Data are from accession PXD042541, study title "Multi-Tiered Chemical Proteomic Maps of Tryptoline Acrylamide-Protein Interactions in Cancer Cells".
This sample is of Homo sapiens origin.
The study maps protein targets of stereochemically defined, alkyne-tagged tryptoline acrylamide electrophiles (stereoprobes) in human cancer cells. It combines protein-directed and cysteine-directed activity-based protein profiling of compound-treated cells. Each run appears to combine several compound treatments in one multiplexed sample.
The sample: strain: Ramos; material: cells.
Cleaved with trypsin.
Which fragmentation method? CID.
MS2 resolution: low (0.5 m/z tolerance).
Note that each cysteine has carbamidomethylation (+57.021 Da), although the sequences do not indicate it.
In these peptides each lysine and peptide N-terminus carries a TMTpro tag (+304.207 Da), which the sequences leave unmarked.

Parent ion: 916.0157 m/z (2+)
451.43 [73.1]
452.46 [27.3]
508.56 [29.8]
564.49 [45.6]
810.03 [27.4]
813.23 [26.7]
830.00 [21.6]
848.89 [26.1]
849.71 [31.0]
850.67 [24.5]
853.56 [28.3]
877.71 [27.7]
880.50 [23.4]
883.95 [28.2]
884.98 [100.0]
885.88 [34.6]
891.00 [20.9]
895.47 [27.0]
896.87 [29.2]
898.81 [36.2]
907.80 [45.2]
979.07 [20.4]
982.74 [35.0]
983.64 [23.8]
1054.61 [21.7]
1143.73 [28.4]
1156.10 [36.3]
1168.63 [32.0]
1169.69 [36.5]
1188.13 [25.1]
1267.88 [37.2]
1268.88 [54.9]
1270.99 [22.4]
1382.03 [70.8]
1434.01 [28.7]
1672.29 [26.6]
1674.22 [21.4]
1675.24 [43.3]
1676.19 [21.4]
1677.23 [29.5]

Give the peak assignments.
y1	451.43
y2	564.49
y4	849.71
b4	853.56
b5	982.74
b6	1168.63
b7	1267.88
y1 isotope	452.46
b5 isotope	983.64

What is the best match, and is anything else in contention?
QEYQEWVIK
Match confidence: 0.99

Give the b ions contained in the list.
b4, b5, b6 and b7.

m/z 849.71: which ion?
That's y4 at m/z 849.71, in other words the last 4 residues (WVIK), charge 1+.

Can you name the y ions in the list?
y1, y2 and y4.